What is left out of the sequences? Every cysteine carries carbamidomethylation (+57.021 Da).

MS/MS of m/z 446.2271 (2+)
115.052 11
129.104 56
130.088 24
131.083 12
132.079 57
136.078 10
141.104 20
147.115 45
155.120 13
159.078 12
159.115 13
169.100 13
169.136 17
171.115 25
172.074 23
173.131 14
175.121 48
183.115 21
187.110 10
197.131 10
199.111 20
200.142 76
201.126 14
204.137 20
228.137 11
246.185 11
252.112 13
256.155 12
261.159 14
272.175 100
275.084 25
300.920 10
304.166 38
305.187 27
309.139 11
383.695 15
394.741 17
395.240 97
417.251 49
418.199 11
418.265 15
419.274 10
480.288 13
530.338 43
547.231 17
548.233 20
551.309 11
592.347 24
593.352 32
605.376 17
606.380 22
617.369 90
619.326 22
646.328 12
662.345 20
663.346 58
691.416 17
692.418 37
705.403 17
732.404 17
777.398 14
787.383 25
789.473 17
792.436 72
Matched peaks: y1 (175.121), b2 (275.084), y2 (304.166), y3 (417.251), y4 (530.338), y5 (617.369), y6 (777.398)
Candidate: NCSLIER (confidence 99%)
Modified residues: only the fixed ones; Formula: C35H62N12O13S; Precursor error: +13.0 ppm; Share of listed intensity explained: 18%; From protein: MarR family transcriptional regulator (RAK27_14175, A0AAW9JWX5); Location: 78-84; Protein's organism: Carnobacterium maltaromaticum; Observed mass: 890.440 Da; Residues the ladder does not order: none

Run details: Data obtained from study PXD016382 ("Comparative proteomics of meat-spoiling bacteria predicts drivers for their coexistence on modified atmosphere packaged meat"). Experimental condition: material: bacterial cells; medium: meat simulation medium; time: exponential growth phase. Protein digestion was performed with trypsin. The peptide ions were fragmented by HCD; the mass spectrometer was Q Exactive HF-X.